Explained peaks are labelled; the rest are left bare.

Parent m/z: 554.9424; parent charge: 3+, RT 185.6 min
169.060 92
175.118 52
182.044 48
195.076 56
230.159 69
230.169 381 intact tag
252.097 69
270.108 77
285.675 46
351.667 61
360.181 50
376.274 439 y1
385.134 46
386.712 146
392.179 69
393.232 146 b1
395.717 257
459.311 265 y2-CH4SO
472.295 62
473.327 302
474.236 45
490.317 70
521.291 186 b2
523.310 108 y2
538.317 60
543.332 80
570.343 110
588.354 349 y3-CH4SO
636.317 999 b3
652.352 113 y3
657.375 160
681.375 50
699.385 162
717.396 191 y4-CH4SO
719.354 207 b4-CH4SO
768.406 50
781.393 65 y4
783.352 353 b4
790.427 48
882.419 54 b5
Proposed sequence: [TMT6plex]-YQDM[Oxidation]VEEM[Oxidation]K[TMT6plex]
Confidence: 99%
Mods: a TMT 6/10/11-plex tag on the N-terminus, oxidation on M4, oxidation on M8 and a TMT 6/10/11-plex tag on K9
Elemental formula: C65[13C]8H117N13[15N]2O24S2
Theoretical neutral mass: 1661.8046 Da
Error: +0.4 ppm
Bond coverage: 8 of 8
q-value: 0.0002
Source protein: 14-3-3-like protein (erb14, Q7X7A7)
Position in protein: 23-31
Protein's organism: Chlamydomonas reinhardtii
Neutral mass: 1661.805 Da
Stretches of unproven order: none

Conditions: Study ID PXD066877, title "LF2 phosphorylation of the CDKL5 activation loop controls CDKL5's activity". Sample: Chlamydomonas reinhardtii. Recorded for this sample: method: TMT 6-plex, Q Exactive Plus. Digest: trypsin. Acquired with HCD fragmentation.